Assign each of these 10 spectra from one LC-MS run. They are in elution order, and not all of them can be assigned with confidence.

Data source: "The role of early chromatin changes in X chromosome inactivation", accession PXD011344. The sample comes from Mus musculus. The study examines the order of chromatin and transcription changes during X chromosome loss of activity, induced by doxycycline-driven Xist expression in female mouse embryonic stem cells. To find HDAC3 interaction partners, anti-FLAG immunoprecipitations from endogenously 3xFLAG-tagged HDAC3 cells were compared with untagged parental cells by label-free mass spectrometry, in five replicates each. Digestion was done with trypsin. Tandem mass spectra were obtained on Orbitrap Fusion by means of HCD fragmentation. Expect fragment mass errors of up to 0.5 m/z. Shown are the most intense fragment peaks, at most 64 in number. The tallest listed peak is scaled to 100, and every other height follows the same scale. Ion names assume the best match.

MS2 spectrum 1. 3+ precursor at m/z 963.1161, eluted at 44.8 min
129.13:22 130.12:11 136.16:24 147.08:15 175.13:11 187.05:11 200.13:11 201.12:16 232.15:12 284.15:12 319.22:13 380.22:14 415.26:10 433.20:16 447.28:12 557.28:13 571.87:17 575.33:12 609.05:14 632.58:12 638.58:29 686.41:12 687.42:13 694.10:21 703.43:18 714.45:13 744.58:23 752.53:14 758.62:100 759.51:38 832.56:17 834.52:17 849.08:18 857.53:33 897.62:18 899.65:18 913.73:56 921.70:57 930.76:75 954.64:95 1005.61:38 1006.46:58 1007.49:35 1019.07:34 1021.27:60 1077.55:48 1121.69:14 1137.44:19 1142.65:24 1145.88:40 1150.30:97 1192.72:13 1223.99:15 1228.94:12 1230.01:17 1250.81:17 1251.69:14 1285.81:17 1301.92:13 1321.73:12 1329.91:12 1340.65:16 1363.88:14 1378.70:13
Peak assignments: -
Proposed peptide: not identified
Precursor neutral mass: 2886.326 Da

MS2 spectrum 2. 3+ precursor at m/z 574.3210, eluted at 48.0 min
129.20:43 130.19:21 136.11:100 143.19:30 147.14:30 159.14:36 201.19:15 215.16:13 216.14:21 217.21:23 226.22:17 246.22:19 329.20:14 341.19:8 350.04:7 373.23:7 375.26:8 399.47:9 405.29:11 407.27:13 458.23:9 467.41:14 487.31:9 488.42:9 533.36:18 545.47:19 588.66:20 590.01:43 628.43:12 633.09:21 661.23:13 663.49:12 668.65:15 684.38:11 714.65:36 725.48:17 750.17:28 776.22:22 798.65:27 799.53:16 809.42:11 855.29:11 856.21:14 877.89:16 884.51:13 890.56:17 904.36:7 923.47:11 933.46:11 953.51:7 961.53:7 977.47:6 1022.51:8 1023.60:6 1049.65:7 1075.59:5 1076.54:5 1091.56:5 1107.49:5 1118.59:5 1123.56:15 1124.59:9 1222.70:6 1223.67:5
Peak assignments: [(147.14, "y1"), (923.47, "y7"), (1022.51, "y8"), (1123.56, "y9"), (375.26, "y9^3+"), (1222.70, "y10"), (668.65, "y11^2+"), (776.22, "y13^2+"), (798.65, "b8"), (961.53, "b9"), (129.20, "y1-H2O"), (628.43, "y5-NH3"), (341.19, "b7-H2O^2+"), (714.65, "b13-H2O^2+"), (143.19, "a2"), (136.11, "Imm-Y"), (799.53, "b8 iso1"), (1023.60, "y8 iso1"), (1124.59, "y9 iso1"), (1223.67, "y10 iso1")]
Proposed peptide: AVSQIVTVYDKLQEK
Confidence in the match: 0.75
Precursor neutral mass: 1719.941 Da

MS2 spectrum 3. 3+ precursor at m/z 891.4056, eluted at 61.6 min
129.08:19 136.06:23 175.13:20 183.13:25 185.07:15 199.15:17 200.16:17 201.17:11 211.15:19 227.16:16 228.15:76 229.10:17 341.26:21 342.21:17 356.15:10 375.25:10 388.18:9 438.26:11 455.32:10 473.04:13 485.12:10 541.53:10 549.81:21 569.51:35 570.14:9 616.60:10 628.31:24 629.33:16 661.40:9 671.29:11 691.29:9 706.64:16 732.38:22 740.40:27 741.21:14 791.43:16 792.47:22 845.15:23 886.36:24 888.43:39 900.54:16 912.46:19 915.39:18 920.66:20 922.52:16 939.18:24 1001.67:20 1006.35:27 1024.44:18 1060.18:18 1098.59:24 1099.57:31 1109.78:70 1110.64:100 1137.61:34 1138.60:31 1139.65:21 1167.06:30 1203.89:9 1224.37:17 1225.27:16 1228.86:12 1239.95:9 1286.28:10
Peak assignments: [(175.13, "y1"), (691.29, "y5"), (1137.61, "y9"), (569.51, "y9^2+"), (845.15, "y14^2+"), (939.18, "y16^2+"), (1109.78, "y19^2+"), (228.15, "b2"), (341.26, "b3"), (455.32, "b4"), (211.15, "b2-NH3"), (438.26, "b4-NH3"), (1110.64, "b20-H2O^2+"), (200.16, "a2"), (136.06, "Imm-Y")]
Proposed peptide: LNINPEDGMADYSDPSYVKQMER
Confidence in the match: 0.90
Precursor neutral mass: 2671.195 Da

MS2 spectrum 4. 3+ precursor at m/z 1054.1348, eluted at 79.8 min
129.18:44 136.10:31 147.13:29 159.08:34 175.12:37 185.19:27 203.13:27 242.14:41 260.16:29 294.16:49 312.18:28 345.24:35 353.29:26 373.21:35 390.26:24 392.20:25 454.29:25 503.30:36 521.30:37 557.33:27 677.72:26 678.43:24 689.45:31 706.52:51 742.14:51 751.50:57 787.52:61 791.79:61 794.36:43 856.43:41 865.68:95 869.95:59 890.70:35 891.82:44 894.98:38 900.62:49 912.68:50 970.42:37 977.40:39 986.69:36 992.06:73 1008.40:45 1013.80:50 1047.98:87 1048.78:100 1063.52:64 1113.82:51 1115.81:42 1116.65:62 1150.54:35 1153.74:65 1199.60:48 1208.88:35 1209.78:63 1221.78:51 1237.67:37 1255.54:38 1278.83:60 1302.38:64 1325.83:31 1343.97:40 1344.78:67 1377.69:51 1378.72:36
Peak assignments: -
Proposed peptide: unidentified
Precursor neutral mass: 3159.383 Da

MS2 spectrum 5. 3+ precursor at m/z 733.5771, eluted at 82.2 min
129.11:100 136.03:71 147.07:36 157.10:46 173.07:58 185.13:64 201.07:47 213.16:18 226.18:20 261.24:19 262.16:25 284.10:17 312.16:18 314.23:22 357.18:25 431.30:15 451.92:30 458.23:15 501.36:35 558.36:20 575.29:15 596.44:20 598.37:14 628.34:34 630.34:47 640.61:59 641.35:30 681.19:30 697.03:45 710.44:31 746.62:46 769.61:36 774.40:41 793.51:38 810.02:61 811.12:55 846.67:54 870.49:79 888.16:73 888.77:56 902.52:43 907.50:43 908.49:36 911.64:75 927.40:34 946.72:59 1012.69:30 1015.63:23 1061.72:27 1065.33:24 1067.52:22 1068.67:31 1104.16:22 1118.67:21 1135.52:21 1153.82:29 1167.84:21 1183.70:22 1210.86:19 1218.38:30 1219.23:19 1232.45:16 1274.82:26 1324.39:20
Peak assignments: -
Proposed peptide: unknown
Precursor neutral mass: 2197.709 Da

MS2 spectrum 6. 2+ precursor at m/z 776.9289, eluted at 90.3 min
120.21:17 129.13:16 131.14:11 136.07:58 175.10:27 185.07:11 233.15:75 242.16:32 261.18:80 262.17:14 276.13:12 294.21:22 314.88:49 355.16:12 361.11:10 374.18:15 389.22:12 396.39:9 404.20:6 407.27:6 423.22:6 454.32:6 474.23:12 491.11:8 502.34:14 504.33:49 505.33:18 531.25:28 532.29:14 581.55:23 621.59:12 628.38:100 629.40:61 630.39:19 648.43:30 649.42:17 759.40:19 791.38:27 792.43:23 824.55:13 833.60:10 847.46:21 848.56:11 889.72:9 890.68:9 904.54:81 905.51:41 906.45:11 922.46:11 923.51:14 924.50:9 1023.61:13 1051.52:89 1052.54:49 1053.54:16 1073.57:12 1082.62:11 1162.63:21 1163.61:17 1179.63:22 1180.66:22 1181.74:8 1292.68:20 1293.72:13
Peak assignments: -
Proposed peptide: unknown
Precursor neutral mass: 1551.843 Da

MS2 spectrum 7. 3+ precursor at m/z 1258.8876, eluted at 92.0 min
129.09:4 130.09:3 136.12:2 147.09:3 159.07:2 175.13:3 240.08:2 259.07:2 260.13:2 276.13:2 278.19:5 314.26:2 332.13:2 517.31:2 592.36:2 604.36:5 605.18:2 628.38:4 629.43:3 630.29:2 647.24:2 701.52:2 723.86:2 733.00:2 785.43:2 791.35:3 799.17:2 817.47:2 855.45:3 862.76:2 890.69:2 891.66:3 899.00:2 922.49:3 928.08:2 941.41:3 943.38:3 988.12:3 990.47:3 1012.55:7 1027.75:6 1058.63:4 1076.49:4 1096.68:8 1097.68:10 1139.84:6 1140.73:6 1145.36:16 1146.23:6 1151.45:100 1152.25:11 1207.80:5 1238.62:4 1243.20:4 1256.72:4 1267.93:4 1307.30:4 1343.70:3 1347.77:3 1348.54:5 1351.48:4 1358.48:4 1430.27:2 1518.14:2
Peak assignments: -
Proposed peptide: unassigned
Precursor neutral mass: 3773.641 Da

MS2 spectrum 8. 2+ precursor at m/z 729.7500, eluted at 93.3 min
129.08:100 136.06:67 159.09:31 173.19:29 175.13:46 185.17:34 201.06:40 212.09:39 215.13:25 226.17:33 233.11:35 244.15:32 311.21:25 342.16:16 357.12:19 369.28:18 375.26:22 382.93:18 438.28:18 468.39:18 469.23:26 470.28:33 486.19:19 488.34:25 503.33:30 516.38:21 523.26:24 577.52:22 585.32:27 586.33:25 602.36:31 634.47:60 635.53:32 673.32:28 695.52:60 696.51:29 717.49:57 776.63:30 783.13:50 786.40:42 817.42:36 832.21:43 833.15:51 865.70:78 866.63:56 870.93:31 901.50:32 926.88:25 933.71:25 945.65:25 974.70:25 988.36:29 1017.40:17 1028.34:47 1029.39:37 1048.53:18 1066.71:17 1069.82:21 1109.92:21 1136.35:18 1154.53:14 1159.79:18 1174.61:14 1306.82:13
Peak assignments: -
Proposed peptide: no confident match
Precursor neutral mass: 1457.485 Da

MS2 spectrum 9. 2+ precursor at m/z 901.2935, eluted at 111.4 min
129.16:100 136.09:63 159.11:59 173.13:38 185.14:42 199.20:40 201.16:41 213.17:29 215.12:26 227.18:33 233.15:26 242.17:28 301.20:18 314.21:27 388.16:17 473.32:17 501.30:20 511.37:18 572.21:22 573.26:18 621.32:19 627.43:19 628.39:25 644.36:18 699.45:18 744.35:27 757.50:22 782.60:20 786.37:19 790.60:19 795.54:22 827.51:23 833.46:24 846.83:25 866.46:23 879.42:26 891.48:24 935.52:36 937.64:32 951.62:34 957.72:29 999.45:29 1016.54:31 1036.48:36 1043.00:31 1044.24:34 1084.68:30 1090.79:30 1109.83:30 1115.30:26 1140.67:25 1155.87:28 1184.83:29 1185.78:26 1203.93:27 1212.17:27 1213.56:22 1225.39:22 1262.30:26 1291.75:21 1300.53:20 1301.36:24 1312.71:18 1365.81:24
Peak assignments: -
Proposed peptide: not identified
Precursor neutral mass: 1800.572 Da

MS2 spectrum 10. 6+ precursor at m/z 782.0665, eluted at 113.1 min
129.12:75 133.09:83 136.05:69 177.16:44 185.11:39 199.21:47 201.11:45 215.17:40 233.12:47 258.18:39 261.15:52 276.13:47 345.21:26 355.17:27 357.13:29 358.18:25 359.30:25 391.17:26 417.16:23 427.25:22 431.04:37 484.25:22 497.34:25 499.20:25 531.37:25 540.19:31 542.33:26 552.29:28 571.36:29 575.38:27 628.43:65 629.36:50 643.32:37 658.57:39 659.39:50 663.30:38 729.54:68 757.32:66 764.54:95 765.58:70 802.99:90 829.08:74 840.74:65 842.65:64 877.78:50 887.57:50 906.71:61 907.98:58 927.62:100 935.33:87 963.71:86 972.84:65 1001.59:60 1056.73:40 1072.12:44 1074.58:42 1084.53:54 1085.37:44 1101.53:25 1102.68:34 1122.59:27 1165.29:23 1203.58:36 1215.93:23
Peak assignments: -
Proposed peptide: not identified
Precursor neutral mass: 4686.355 Da